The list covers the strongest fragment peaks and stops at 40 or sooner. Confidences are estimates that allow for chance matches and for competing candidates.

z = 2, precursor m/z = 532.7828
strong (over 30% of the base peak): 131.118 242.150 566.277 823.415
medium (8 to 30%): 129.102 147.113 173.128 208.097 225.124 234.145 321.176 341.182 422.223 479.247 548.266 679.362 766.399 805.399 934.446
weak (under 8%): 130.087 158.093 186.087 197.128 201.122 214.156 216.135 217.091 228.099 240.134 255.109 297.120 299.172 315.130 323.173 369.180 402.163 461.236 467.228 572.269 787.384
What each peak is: y1 = 147.113 | y2 = 234.145 | y3 = 321.176 | y4 = 422.223 | y5 = 479.247 | y6 = 566.277 | y7 = 679.362 | y8 = 766.399 | y9 = 823.415 | b2 = 242.150 | b3 = 299.172 | y1-H2O = 129.102 | y1-NH3 = 130.087 | y2-H2O = 216.135 | y5-H2O = 461.236 | y6-H2O = 548.266 | y9-H2O = 805.399 | y10-NH3 = 934.446 | b2-NH3 = 225.124 | b4-NH3 = 369.180 | a2 = 214.156 | int QG-CO = 158.093 | int SI-CO = 173.128 | int QG = 186.087 | int SI = 201.122
Proposed sequence: LQGSISGTSSK
Est. probability: 0.99
Also possible: none in contention
PTMs: none
Calculated monoisotopic mass: 1063.5510 Da
Precursor error: +0.1 ppm
Explained intensity: 71%
Bonds covered: 9 of 10
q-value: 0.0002
Protein: Nephrocystin 3-like N-terminal domain-containing protein (KXV57_000471, A0A9P8N8D5)
Protein positions: 369-379
Taxon: Aspergillus fumigatus
Observed mass: 1063.551 Da

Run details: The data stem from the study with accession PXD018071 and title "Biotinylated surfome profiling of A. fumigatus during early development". The material is from Aspergillus fumigatus CEA10. Recorded for this sample: strain: CEA10; extract: SDS buffer extract. Protein cleavage by trypsin. MS used: Q Exactive HF.